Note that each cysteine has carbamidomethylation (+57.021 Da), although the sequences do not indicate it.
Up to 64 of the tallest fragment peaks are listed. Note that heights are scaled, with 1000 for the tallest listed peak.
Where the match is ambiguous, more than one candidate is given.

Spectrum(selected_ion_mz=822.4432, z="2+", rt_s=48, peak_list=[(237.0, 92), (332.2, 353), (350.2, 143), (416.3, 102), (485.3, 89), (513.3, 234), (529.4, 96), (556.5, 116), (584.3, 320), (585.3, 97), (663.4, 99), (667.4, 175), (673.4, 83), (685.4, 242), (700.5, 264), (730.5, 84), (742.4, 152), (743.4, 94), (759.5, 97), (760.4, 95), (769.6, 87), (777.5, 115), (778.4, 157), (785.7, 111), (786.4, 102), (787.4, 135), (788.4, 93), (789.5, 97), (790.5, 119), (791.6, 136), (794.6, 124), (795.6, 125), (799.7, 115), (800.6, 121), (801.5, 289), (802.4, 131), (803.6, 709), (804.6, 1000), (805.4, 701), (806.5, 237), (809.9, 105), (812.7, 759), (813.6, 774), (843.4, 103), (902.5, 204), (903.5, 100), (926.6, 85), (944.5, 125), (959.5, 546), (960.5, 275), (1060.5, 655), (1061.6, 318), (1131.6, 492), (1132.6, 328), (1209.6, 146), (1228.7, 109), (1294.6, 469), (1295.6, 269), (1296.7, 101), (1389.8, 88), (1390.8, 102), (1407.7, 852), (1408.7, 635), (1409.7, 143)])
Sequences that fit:
1. HVLYATGTTGNLIQR | almost certain
Modified residues: none
Formula: C72H118N22O22
Monoisotopic mass: 1642.8791 Da
Bonds covered: 10 of 14
Residues whose order the peaks leave open: H1-V2, G10-N11, I13-R15
Fragment annotation:
| m/z | ion |
|---|---|
| 1407.7 | y13 |
| 813.6 | precursor-H2O(2+) |
| 1060.5 | y10 |
| 1408.7 | y13+i |
| 959.5 | y9 |
| 1131.6 | y11 |
| 1294.6 | y12 |
| 332.2 | b3-H2O |
| 1132.6 | y11+i |
| 584.3 | b5 |
| 1061.6 | y10+i |
| 801.5 | y7 |
| 960.5 | y9+i |
| 1295.6 | y12+i |
| 700.5 | y6 |
| 685.4 | b6 |
| 513.3 | b4 |
| 902.5 | y8 |
| 667.4 | b6-H2O |
| 742.4 | b7 |
| 350.2 | b3 |
| 802.4 | y7+i |
| 944.5 | b9 |
| 1228.7 | b12 |
| 843.4 | b8 |
| 416.3 | y3 |
| 903.5 | y8+i |
| 585.3 | b5+i |
| 529.4 | y4 |
| 743.4 | b7+i |
| 237.0 | b2 |
| 485.3 | a4 |
| 1389.8 | y13-H2O |
| 926.6 | b9-H2O |

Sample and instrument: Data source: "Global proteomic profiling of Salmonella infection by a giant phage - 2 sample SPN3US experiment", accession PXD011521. Protein digestion was performed with trypsin. MS/MS acquired on LTQ Orbitrap Velos. Fragment m/z values are accurate only to about 0.5.